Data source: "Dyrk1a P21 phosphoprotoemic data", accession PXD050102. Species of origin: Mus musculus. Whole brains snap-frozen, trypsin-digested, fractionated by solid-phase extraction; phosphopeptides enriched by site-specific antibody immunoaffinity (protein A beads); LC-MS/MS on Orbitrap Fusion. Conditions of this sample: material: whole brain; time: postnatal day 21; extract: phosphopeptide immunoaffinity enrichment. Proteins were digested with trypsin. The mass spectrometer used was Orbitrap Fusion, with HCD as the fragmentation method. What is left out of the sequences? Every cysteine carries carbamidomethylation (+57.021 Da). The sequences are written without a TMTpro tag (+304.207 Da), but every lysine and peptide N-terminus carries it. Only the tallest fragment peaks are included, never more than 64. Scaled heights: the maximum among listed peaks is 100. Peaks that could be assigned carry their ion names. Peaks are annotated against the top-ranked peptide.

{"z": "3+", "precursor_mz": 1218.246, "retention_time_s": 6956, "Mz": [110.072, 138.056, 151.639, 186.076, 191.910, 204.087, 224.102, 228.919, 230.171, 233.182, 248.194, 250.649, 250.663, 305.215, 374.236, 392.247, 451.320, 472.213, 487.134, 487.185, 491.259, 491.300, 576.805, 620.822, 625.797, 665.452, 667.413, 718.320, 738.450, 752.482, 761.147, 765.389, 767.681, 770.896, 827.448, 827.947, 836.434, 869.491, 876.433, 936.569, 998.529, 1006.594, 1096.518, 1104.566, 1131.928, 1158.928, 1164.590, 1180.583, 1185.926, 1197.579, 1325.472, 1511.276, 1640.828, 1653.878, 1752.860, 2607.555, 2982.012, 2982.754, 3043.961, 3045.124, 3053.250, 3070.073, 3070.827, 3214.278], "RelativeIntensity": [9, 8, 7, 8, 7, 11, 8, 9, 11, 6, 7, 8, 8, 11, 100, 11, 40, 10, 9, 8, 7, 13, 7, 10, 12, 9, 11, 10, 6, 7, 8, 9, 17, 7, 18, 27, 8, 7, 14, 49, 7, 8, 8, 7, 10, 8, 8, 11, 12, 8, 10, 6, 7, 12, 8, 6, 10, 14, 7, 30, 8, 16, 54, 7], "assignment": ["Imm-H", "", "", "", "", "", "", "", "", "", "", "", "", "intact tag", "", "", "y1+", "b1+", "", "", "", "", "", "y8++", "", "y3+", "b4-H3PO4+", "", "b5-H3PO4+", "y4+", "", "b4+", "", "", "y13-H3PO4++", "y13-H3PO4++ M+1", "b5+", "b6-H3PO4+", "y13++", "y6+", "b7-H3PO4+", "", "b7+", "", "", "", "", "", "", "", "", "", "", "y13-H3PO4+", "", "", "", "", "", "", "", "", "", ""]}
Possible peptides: {"S(+79.97)PPVAMETASTGM(+15.99)AAVPDALDHS(+79.97)PSSTLK": 0.90}
Theoretical neutral mass: 3651.7100 Da | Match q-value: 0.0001 | Protein: Reticulon-1 (Rtn1, Q8K0T0) | Position in protein: 70-98 | Order taken from the database: P2-V4, M6-E7, T8-V16, P17-D21, H22-S23, P24-S25, T27-L28